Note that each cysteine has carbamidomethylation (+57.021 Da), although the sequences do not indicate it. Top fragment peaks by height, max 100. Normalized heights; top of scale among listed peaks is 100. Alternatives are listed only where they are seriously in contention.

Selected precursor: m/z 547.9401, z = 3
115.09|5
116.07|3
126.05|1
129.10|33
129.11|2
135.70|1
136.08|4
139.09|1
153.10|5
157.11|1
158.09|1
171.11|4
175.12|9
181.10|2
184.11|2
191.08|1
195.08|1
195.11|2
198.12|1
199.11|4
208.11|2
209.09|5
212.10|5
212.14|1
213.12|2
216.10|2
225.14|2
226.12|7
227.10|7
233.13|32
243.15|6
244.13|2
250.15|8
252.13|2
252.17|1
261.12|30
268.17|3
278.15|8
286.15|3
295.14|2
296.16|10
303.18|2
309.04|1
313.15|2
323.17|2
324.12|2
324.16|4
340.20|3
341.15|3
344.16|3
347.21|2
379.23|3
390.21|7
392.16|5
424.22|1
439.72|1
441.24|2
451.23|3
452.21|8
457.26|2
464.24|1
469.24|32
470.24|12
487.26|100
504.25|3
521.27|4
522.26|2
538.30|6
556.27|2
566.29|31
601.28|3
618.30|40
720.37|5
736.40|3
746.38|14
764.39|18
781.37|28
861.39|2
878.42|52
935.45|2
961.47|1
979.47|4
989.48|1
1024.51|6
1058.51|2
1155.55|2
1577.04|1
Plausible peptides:
  KNPEPPTPFM(ox)PSQR (70%)
  KNPEPPTP(ox)FMPSQR (25%)
The fragments leave the site open.
Precursor neutral mass: 1640.798 Da
Peak assignments for the leading candidate: [(129.11, "R immonium"), (157.11, "y1-H2O"), (158.09, "y1-NH3"), (171.11, "int(PT-CO)"), (175.12, "y1"), (181.10, "int(PT-H2O)"), (184.11, "int(NP-CO)"), (195.11, "int(PP)"), (199.11, "int(PT)"), (209.09, "int(PE-H2O)"), (212.10, "int(NP)"), (216.10, "int(SQ)"), (225.14, "b2-H2O"), (226.12, "b2-NH3"), (227.10, "int(PE)"), (243.15, "b2"), (244.13, "y4^2"), (278.15, "int(PPT-H2O)"), (286.15, "y2-NH3"), (295.14, "int(PSQ-H2O)"), (296.16, "int(PPT)"), (303.18, "y2"), (313.15, "int(PSQ)"), (323.17, "b3-NH3"), (324.16, "int(PEP)"), (340.20, "b3"), (341.15, "int(NPE)"), (390.21, "y3"), (392.16, "int(PFM(ox))"), (439.72, "y7^2"), (441.24, "a4"), (451.23, "b4-H2O"), (452.21, "b4-NH3"), (469.24, "b4"), (470.24, "y4-NH3"), (487.26, "y4"), (522.26, "int(PEPPT)"), (538.30, "a5"), (566.29, "b5"), (736.40, "a7"), (746.38, "b7-H2O"), (764.39, "b7"), (781.37, "y6"), (861.39, "y7-NH3"), (878.42, "y7"), (961.47, "y8-H2O"), (979.47, "y8"), (1058.51, "y9-H2O"), (1155.55, "b10")]

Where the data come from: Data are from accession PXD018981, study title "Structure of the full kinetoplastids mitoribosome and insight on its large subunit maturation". Species in the dataset: Leishmania tarentolae and Trypanosoma cruzi cruzi. For these measurements the instrument was Q Exactive.